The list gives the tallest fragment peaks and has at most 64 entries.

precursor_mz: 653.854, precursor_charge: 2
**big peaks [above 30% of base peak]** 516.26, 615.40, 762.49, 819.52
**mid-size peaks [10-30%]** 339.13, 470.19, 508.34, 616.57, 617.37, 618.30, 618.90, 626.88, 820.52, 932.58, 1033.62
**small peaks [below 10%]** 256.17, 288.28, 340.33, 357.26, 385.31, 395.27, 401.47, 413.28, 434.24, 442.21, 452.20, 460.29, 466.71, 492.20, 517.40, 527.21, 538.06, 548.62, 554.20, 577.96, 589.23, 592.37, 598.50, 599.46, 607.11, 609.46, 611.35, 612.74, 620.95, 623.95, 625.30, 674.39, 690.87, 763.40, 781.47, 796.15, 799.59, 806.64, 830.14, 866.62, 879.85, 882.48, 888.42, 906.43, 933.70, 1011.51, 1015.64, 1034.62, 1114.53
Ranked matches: {"E(cam)STLGFVDLLR": 0.45, "(cam)-ESTLGFVDLLR": 0.25}
The fragments leave the site open.
Precursor neutral mass: 1305.693 Da
Ion assignments (best match): y7+ 819.52; y5+ 615.40; y6+ 762.49; y4+ 516.26; b4-H2O+ 470.19; y9+ 1033.62; y8+ 932.58; y7+ 13C 820.52; y9-H2O++ 508.34; y5+ 13C 616.57; y7-H2O++ or y3+ 401.47; b3-H2O+ 357.26; b5-H2O+ 527.21; y9-H2O+ 1015.64; y9+ 13C 1034.62; b6-H2O+ 674.39; b2-H2O+ 256.17; b10-H2O+ 1114.53; y2+ 288.28; b8-H2O+ 888.42; a4+ 460.29; y8+ 13C 933.70; b8+ 906.43

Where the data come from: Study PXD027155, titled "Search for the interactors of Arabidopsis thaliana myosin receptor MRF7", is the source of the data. Sample source (organism): Arabidopsis thaliana. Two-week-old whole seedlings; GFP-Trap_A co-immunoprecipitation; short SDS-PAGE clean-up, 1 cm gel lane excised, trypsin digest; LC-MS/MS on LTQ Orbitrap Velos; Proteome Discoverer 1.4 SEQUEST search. Sample details: strain: Col-0; material: whole seedlings; genotype: overexpression of GFP-ΔMRF7 (lacking DUF593); treatment: GFP-Trap pull-down; time: 2 weeks; medium: half-strength MS agar; extract: GFP-Trap co-immunoprecipitate, in-gel trypsin digest. Digestion: trypsin. Fragmentation by CID; spectra measured on LTQ Orbitrap Velos. MS2 resolution: low (0.5 m/z tolerance).